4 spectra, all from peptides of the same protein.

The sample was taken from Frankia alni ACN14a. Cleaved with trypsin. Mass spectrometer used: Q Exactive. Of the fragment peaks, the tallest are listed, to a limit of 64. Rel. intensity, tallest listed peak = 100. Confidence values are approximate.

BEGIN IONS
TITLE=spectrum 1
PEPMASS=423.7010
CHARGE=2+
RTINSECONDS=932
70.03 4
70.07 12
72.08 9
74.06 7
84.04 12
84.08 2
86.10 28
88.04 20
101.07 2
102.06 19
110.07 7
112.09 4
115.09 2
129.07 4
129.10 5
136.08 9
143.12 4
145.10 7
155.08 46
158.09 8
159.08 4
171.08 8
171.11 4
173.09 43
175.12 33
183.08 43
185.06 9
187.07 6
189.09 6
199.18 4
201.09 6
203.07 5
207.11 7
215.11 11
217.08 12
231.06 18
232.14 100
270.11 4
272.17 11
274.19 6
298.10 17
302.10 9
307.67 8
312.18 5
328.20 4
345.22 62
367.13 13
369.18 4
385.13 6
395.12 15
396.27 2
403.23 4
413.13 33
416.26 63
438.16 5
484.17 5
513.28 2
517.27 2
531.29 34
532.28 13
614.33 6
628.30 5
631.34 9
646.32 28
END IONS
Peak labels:
y2 232.14
y4 416.26
y3 345.22
b2-H2O 183.08
a2 173.09
y5 531.29
b4-H2O 413.13
y1 175.12
L/I immonium 86.10
y6 646.32
D immonium 88.04
a1 102.06
internal DD 231.06
b3-H2O 298.10
E-H2O immonium 84.04
y2-NH3 215.11
internal ADD 302.10
y1-NH3 158.09
b2 201.09
internal AD 187.07
internal DD-CO 203.07
b5-H2O 484.17
y6-H2O 628.30
R-NH3 immonium 112.09
internal AD-CO 159.08
internal LG 171.11
y3-NH3 328.20
internal LG-CO 143.12
y5-H2O 513.28
Candidate: EADDALGR
Certainty: 99%
Not ruled out: none

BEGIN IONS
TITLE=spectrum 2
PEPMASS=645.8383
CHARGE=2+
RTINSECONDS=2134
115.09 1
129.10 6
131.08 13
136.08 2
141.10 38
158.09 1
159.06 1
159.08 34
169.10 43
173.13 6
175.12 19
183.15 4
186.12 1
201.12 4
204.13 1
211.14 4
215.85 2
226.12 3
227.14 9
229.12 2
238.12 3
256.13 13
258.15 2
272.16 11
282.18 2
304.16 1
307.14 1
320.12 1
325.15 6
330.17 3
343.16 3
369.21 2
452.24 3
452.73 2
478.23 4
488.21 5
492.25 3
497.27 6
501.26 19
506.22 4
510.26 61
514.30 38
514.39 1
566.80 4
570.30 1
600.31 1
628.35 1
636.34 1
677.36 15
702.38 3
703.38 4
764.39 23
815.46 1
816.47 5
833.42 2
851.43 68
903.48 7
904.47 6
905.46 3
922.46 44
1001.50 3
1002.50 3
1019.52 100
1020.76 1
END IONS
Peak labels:
y9 1019.52
y7 851.43
y9^2 510.26
y8 922.46
internal PA 169.10
internal PA-CO 141.10
y4 514.30
b2 159.08
y6 764.39
y9-H2O^2 501.26
y1 175.12
y5 677.36
internal PAS 256.13
a2 131.08
b3 272.16
y4-NH3 497.27
y10^2 566.80
internal PASSY 506.22
internal LP-CO 183.15
internal LP 211.14
internal PASS 343.16
internal PAS-H2O 238.12
y9-NH3 1002.50
y9-H2O 1001.50
y8-H2O^2 452.73
internal ALP 282.18
Y immonium 136.08
y7-H2O 833.42
b4 369.21
y2 304.16
y1-NH3 158.09
Candidate: SALPASSYPIER
Certainty: 99%
Not ruled out: none

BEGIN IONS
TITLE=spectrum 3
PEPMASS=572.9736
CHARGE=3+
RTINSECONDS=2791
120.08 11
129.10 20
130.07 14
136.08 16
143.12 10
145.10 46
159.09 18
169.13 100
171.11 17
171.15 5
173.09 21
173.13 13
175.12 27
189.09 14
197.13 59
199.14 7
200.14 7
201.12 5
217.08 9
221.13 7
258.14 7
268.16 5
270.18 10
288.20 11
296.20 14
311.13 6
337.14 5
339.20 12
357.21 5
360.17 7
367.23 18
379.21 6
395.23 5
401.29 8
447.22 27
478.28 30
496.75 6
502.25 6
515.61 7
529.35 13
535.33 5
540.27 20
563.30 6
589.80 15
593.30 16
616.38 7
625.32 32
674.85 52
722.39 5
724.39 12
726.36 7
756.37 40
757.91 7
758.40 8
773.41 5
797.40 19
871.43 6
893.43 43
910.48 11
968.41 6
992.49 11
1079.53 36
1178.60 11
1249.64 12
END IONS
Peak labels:
internal PV-CO 169.13
internal PV 197.13
y12^2 674.85
a2 145.10
y7 893.43
y6 756.37
y9 1079.53
y11^2 625.32
y4 478.28
y7^2 447.22
y1 175.12
b2 173.09
y9^2 540.27
internal APVV 367.23
internal VA 171.11
Y immonium 136.08
y5 593.30
y10^2 589.80
internal PVV 296.20
y11 1249.64
y13^2 724.39
F immonium 120.08
y8 992.49
y10 1178.60
internal VA-CO 143.12
internal VVA 270.18
y14^3 515.61
internal AVS 258.14
internal VV 199.14
y8^2 496.75
y3 379.21
internal VAVS 357.21
internal APV 268.16
internal VV-CO 171.15
Candidate: TAPVVAVSVHYDVGFR
Certainty: 99%
Not ruled out: none
Further peaks fit a co-eluting peptide: SEEDYWIAYEMKR [z=3] - b2 217.08, y4 563.30, y5 726.36, y6 797.40, y7 910.48

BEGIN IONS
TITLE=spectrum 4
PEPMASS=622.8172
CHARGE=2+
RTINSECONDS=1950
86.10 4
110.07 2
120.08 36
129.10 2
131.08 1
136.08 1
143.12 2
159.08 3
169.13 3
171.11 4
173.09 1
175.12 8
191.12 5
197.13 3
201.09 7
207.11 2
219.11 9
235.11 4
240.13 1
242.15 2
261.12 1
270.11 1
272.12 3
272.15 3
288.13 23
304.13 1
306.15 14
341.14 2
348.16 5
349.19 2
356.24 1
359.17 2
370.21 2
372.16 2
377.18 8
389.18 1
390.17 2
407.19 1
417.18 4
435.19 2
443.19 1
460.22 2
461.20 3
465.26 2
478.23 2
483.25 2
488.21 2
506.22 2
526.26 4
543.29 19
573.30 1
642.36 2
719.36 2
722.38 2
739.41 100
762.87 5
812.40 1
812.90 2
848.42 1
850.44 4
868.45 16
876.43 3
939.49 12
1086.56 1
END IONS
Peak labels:
y7 739.41
F immonium 120.08
b3-H2O 288.13
y5 543.29
y8 868.45
b3 306.15
y9 939.49
internal FA 219.11
y1 175.12
b4 377.18
internal AE 201.09
internal FA-CO 191.12
internal FAE 348.16
y8-H2O 850.44
y5-NH3 526.26
internal SF 235.11
internal PV 197.13
b2 159.08
internal PV-CO 169.13
b5-H2O 488.21
y6 642.36
y7-NH3 722.38
internal SF-CO 207.11
internal SFAE 435.19
a5 478.23
b5 506.22
b4-H2O 359.17
y7^2 370.21
y10 1086.56
a2 131.08
internal PAA 240.13
internal AE-CO 173.09
Candidate: ASFAEPVPAAER
Certainty: 99%
Not ruled out: none

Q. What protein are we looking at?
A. Zinc protease (FRAAL6042, Q0RD08).

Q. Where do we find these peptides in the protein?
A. SALPASSYPIER (20-31), TAPVVAVSVHYDVGFR (47-62), ASFAEPVPAAER (246-257), EADDALGR (388-395).

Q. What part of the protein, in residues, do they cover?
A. 11% of the sequence (48 out of 450 residues).